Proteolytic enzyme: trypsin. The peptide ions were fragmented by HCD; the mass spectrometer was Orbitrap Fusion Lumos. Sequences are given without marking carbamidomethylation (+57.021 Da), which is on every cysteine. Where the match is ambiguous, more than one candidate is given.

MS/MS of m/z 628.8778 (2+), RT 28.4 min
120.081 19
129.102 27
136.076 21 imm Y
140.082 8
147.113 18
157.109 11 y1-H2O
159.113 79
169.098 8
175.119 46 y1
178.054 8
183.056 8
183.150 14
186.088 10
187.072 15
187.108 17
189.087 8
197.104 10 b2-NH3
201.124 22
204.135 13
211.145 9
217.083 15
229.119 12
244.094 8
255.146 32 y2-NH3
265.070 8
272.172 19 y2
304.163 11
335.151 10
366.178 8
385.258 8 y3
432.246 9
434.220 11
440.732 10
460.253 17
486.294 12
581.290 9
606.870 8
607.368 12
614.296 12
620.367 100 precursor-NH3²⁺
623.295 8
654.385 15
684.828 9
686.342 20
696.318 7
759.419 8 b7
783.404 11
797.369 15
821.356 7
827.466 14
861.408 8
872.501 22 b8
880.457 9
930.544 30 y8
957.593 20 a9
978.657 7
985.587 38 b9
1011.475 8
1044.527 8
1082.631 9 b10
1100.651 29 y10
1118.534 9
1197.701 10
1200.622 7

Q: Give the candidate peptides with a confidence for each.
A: RGLPYATIIPR
Confidence: 99%